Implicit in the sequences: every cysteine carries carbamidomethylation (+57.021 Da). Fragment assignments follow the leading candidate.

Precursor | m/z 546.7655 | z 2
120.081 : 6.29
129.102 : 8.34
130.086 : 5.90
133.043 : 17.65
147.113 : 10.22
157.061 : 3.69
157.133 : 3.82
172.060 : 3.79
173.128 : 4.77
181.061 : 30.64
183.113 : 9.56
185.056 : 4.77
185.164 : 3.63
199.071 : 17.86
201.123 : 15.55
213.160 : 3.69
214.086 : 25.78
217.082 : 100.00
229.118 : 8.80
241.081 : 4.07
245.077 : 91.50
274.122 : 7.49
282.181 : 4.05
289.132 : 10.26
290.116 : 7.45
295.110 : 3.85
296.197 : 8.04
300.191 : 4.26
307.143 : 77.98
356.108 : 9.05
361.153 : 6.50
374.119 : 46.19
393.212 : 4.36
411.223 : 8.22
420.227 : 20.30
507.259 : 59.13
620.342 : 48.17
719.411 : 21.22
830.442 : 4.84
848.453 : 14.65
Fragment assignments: y_1 +K at 147.113; y_2 +C at 307.143; y_3 +L at 420.227; y_4 +S at 507.259; y_5 +I at 620.342; y_6 +V at 719.411; y_7 +E at 848.453; b_2 +DE at 245.077; b_3 +E at 374.119; y_1-H2O at 129.102; y_1-NH3 at 130.086; y_2-H2O at 289.132; y_2-NH3 at 290.116; y_7-H2O at 830.442; b_3-H2O at 356.108; a_2 at 217.082; internal IS-CO at 173.128; internal IS-H2O at 183.113; internal VI-CO at 185.164; internal IS at 201.123; internal VI at 213.160; internal EV at 229.118; internal LC at 274.122; internal VIS-H2O at 282.181; internal VIS at 300.191; internal SLC at 361.153; immonium C(cam) at 133.043
Interpretation: DEEVISLCK (prob. 0.99)
Mods: only the fixed ones
Formula: C45H77N11O18S
Error: -0.4 ppm
Bonds covered: 7 of 8
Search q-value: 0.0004
Neutral mass: 1091.516 Da
Stretches of unproven order: D1-E2

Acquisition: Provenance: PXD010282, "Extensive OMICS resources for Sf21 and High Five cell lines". Species in the dataset: Spodoptera frugiperda and Trichoplusia ni. Experimental condition: strain: Sf21; material: cells; extract: tryptic peptides, high pH reversed-phase prefractionated; method: MaxQuant Andromeda peak list, HCD FTMS. The digest was prepared with trypsin. Where isotope peaks gave a fragment's charge, it was converted to its singly charged m/z.